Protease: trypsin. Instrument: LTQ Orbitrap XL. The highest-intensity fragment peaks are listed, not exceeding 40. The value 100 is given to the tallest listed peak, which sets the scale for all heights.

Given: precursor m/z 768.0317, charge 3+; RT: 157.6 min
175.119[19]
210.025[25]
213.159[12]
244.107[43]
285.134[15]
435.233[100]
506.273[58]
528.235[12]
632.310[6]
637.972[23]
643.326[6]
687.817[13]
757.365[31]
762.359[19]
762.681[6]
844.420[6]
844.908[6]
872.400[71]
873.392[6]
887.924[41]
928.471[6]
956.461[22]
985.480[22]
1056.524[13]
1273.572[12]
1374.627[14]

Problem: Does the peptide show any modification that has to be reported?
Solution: Yes. Modification(s): carbamidomethylation on C11.

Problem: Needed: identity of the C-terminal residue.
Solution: Arginine, R.

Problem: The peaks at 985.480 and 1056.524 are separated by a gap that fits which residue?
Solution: The residue matching the gap of 71.044 is alanine (A), residue mass 71.037.

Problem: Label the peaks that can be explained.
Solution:
  175.119 y1 +R
  435.233 y3 +PY
  506.273 y4 +A
  643.326 y5 +H
  757.365 y6 +N
  872.400 y7 +D
  985.480 y8 +I
  1056.524 y9 +A
  1273.572 y11 +GC(cam)
  1374.627 y12 +T
  687.817 y12²⁺
  844.420 y15²⁺ +SLL
  887.924 y16²⁺ +S
  956.461 y17²⁺ +H
  637.972 y17³⁺
  244.107 b2 +GW
  528.235 b4 +FH
  928.471 b8
  762.359 precursor-NH3³⁺
  285.134 int(FH)

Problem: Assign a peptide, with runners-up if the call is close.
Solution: GWFHSSLLTGC(cam)AIDNHAPYR
P(correct): 0.99